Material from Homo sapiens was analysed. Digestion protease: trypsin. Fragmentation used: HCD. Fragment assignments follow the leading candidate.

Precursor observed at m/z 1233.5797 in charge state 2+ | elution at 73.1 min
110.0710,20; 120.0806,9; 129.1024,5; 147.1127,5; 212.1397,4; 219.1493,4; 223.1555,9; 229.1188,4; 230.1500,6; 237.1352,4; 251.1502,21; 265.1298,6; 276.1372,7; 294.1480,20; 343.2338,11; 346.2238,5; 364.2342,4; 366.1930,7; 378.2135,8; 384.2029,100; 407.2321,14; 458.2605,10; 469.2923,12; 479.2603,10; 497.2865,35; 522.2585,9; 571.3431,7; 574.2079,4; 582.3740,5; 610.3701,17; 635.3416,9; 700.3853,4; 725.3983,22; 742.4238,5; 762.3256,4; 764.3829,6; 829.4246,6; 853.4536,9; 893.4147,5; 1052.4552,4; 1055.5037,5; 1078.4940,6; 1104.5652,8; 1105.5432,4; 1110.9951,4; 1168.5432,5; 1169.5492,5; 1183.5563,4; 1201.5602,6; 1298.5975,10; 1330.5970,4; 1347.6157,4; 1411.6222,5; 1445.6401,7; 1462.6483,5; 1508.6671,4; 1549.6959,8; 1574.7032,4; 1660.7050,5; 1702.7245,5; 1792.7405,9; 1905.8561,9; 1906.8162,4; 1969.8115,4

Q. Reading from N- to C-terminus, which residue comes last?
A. K, lysine.

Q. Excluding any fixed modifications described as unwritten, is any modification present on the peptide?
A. Reportable modification: yes; oxidation on M19.

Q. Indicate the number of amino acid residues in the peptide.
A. Its length is 20 residues.

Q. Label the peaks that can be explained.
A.
ion	m/z
y1+	147.11
y2+	294.15
y3+	407.23
y4+	522.26
y5+	635.34
y6+	764.38
y7+	893.41
y9+	1168.54
y11+	1411.62
b3+	384.20
b4+	497.29
b5+	610.37
b6+	725.40
b7+	853.45
b9+	1055.50
b10+	1183.56
b11+	1298.60
y1-H2O+	129.10
y2-CH4SO+	230.15
y2-H2O+	276.14
y3-CH4SO+	343.23
y4-CH4SO+	458.26
y5-CH4SO+	571.34
y6-CH4SO+	700.39
y7-CH4SO+	829.42
y12-H2O+	1508.67
y13-CH4SO+	1549.70
y16-CH4SO+	1905.86
b3-H2O+	366.19
b18-NH3++	1078.49
a2+	219.15
a4+	469.29
a5+	582.37
internal HL-CO	223.16
internal LD	229.12
internal VH	237.14
internal HL	251.15
internal HLL	364.23
internal HLLD	479.26
imm H	110.07
imm F	120.08
y9+ isotope	1169.55

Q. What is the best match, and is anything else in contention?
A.
1) FVHLLDQSDQDFQEELDLM(ox)K (secure)

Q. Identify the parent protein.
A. Ras GTPase-activating-like protein IQGAP1 (IQGAP1, P46940), residues 872 to 891.

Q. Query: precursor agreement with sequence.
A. The theoretical value, m/z 1233.5783, yields a relative error of +1.1 ppm.

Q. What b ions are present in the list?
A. b3, b4, b5, b6, b7, b9, b10 and b11.

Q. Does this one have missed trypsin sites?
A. None.